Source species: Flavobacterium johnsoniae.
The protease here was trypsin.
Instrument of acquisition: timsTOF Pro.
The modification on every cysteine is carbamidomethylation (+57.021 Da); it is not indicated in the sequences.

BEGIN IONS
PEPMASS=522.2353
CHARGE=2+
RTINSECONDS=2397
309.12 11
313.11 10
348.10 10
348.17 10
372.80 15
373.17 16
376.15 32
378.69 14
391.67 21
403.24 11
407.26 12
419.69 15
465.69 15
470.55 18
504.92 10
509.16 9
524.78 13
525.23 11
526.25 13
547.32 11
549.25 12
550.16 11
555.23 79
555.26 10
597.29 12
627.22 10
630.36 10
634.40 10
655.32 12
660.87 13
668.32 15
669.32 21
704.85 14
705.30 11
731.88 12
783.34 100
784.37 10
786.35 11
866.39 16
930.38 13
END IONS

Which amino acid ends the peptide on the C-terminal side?
Arginine [R].

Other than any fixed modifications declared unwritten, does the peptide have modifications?
Yes, the peptide bears oxidation on M2.

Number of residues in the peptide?
Residue count: 8.

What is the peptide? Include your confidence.
LM[+15.9949]DIGCYR
Estimated confidence: near certain
Also possible: none found

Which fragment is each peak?
376.15 (b(3)), 465.69 (y(7)(2+)), 555.23 (y(4)), 668.32 (y(5)), 783.34 (y(6)), 930.38 (y(7))